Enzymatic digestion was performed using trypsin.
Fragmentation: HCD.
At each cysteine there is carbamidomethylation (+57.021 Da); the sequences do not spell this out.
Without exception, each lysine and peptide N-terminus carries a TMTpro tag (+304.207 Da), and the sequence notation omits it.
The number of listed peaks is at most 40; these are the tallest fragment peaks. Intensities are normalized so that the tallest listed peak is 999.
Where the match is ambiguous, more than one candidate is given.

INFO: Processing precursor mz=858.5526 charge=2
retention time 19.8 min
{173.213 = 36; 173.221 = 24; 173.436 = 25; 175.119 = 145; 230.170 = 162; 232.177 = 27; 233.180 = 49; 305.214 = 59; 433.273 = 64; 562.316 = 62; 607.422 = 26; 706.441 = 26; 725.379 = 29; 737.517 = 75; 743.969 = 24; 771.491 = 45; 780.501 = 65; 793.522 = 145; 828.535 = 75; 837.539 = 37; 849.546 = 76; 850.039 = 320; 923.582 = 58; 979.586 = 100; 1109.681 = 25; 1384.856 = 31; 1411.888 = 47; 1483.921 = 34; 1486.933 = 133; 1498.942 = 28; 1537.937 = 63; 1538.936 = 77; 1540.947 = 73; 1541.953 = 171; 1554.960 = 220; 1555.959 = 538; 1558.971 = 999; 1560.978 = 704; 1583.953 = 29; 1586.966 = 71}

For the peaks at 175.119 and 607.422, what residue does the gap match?
Gap: 432.303 | Match: lysine (K) with a TMTpro tag | Residue mass: 432.302

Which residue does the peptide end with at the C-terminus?
The residue is arginine (R).

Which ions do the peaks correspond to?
[(175.119, "y1"), (305.214, "tag ion"), (607.422, "y2"), (737.517, "b1"), (771.491, "b6++"), (793.522, "y4"), (849.546, "prec-H2O++"), (850.039, "prec-NH3++"), (923.582, "b3"), (979.586, "y6"), (1109.681, "b5")]

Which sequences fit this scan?
KGESVKR, very likely, 95%

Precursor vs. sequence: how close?
The calculated value is m/z 858.5510, and the resulting error is +1.8 ppm.

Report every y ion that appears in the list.
y1, y2, y4 and y6.